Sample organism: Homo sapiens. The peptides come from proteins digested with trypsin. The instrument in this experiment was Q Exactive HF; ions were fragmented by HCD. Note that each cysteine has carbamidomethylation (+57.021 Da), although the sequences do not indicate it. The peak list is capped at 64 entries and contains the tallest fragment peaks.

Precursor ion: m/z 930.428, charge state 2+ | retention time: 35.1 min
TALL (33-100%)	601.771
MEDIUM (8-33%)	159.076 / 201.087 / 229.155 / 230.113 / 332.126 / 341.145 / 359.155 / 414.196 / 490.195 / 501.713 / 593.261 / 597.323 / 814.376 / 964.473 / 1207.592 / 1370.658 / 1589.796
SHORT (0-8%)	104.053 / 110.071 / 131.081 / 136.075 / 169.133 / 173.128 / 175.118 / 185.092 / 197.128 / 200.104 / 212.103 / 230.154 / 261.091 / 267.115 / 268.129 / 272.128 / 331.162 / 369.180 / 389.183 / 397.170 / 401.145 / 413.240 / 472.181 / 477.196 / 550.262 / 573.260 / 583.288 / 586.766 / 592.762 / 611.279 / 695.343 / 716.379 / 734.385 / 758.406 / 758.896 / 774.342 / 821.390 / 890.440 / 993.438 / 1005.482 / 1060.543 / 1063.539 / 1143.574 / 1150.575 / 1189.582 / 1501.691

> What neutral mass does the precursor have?
1858.841 Da, from (m/z − 1.00728) × 2.

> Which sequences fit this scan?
{"SAAEMYGSVTEHPSPSPL": 0.99}

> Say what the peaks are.
y2 (229.16), y12 (1207.59), b4 (359.16), b3 (230.11), AE internal (201.09), b2 (159.08), y13 (1370.66), y6 (597.32), y9 (964.47), b4-H2O (341.15), AEM internal (332.13), b5 (490.20), y11 (1150.58), PS internal (185.09), y4 (413.24), y10 (1063.54), y7 (734.39), y14 (1501.69), b5-H2O (472.18), a4 (331.16), a2 (131.08), imm. Y (136.08), b3-H2O (212.10), imm. H (110.07), y12-H2O (1189.58), EM internal (261.09), y7-H2O (716.38), imm. M (104.05)

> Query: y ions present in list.
y2, y4, y6, y7, y9, y10, y11, y12, y13 and y14.

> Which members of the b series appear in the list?
b2, b3, b4 and b5.